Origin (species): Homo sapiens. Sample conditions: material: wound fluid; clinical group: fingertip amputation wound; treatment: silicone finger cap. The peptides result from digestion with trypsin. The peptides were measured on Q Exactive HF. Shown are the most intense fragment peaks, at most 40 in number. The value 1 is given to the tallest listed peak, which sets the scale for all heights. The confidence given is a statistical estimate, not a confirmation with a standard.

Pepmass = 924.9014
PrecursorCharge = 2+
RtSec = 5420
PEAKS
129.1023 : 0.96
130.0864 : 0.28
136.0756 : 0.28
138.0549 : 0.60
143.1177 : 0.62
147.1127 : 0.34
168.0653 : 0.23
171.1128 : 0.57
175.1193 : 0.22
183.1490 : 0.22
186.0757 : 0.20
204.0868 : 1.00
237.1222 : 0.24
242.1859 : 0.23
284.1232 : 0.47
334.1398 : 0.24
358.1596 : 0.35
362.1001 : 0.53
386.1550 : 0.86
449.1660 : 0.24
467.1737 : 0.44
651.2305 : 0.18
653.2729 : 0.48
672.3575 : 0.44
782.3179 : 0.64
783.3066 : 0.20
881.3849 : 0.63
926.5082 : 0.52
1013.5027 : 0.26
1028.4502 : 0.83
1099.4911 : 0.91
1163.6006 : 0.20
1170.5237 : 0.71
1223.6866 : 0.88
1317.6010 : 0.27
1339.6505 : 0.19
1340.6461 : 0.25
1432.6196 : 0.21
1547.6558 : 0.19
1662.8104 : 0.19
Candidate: AVMDDFAAFVEK[+58.0055]C[+57.0215]C[+57.0215]K, favoured
Neutral mass: 1847.788 Da
Marked peaks:
129.10 y1-H2O+
130.09 y1-NH3+
143.12 a2+
147.11 y1+
171.11 b2+
334.14 DFA internal
362.10 MDD internal
449.17 y3-H2O+
467.17 y3+
653.27 y4+
782.32 y5+
881.38 y6+
1028.45 y7+
1099.49 y8+
1170.52 y9+
1317.60 y10+
1432.62 y11+
1547.66 y12+